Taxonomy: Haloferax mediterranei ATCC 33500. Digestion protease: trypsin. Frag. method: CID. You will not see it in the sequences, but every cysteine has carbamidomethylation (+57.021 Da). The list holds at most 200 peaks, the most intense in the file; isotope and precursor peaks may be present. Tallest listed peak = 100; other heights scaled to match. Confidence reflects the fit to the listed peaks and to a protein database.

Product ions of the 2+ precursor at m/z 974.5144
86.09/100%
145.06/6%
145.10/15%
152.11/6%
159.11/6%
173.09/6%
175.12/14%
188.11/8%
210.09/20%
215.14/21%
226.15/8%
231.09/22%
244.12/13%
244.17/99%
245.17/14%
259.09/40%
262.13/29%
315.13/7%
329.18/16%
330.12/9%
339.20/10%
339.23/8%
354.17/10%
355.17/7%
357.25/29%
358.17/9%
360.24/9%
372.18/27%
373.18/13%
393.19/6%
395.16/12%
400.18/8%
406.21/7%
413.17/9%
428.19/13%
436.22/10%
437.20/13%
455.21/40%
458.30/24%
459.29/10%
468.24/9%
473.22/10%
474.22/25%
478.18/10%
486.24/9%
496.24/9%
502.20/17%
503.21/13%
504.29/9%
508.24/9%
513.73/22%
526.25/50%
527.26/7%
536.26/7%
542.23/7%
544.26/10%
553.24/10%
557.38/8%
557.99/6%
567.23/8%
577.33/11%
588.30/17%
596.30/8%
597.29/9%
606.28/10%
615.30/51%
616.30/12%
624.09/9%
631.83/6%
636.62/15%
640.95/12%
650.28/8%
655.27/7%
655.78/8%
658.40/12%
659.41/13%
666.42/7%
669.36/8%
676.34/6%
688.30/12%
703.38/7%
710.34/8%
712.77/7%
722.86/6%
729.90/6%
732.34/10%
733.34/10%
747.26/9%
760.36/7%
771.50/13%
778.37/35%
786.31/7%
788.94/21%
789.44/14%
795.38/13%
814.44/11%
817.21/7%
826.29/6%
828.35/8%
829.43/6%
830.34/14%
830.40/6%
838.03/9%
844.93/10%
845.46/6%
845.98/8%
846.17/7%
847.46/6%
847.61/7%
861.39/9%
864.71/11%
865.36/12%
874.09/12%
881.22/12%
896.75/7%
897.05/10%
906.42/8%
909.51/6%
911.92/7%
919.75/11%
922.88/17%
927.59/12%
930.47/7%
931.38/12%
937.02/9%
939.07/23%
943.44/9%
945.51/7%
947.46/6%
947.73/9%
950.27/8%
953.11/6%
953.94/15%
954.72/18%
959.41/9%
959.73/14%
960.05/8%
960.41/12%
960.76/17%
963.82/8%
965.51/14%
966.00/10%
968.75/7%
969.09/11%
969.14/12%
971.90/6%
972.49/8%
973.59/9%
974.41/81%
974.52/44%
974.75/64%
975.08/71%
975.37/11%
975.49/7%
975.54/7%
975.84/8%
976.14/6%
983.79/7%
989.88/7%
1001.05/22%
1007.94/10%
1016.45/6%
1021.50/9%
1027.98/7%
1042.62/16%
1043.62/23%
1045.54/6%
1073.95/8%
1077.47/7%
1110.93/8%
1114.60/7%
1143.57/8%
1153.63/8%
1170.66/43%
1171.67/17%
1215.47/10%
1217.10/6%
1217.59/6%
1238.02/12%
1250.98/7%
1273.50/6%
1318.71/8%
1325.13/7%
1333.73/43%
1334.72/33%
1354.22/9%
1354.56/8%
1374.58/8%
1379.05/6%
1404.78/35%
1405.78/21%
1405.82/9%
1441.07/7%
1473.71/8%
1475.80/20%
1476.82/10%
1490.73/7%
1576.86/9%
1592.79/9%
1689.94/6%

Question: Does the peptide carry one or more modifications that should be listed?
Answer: Yes (deamidation on N9).

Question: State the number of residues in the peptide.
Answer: A total of 18 residues.

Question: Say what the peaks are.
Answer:
* 244.17 = y2 +PK
* 357.25 = y3 +L
* 458.30 = y4 +T
* 658.40 = y6 +TV
* 771.50 = y7 +L
* 927.59 = y9 +GV
* 1042.62 = y10 +N(+0.98)
* 1170.66 = y11 +Q
* 1333.73 = y12 +Y
* 1404.78 = y13 +A
* 1475.80 = y14 +A
* 1576.86 = y15 +T
* 788.94 = y15 2+
* 1689.94 = y16 +I
* 845.46 = y16 2+
* 259.09 = b2 +EE
* 372.18 = b3 +I
* 473.22 = b4 +T
* 544.26 = b5 +A
* 615.30 = b6 +A
* 778.37 = b7 +Y
* 906.42 = b8 +Q
* 1490.73 = b14
* 1153.63 = y11-NH3
* 577.33 = y11-NH3 2+
* 729.90 = y14-NH3 2+
* 354.17 = b3-H2O
* 455.21 = b4-H2O
* 526.25 = b5-H2O
* 597.29 = b6-H2O
* 760.36 = b7-H2O
* 1473.71 = b14-NH3
* 965.51 = prec-H2O 2+
* 966.00 = prec-NH3 2+
* 974.52 = prec 2+
* 145.10 = internal TA-CO
* 173.09 = internal TA
* 215.14 = internal IT
* 86.09 = imm L/I
* 373.18 = b3 13C
* 616.30 = b6 13C
* 789.44 = y15 2+ 13C
* 1171.67 = y11 13C
* 1405.78 = y13 13C
* 1476.82 = y14 13C

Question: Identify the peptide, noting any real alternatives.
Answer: EEITAAYQN(+0.98)GVLTVTLPK
Estimated confidence: 0.99
Close rivals: n/a

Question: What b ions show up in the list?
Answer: b2, b3, b4, b5, b6, b7, b8 and b14.

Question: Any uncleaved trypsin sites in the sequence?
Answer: No, none.

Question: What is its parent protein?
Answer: Heat-shock protein Hsp20 (hsp20, I3R1P1), residues 105 to 122.

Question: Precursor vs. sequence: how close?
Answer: Calculated m/z 974.5173 implies an error of -3.0 ppm.